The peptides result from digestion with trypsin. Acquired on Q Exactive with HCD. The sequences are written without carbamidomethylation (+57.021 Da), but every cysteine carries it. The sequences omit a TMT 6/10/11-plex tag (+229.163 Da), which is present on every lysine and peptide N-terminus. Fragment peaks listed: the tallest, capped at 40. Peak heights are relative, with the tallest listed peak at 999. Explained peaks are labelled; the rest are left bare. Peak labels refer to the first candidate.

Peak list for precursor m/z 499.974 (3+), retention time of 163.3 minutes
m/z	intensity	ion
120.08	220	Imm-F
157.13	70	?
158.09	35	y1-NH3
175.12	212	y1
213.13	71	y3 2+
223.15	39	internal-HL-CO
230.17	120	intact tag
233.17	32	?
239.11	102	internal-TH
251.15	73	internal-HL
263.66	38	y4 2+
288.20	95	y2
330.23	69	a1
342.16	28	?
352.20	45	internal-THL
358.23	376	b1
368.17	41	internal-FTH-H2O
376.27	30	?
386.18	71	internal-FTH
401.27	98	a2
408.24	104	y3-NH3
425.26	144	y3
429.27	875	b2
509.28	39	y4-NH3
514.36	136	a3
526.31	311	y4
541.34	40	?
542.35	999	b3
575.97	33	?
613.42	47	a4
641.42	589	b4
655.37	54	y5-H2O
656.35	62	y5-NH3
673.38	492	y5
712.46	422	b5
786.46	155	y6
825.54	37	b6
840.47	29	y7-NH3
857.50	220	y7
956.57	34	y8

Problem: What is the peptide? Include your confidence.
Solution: QALVAIFTHLR
Assignment confidence: confident

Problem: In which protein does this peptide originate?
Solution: Cytoplasmic dynein 1 heavy chain 1 (DYNC1H1, Q14204), residues 355 to 365.

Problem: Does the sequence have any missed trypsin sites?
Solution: There are none.

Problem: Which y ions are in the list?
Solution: y1, y2, y3, y4, y5, y6, y7 and y8.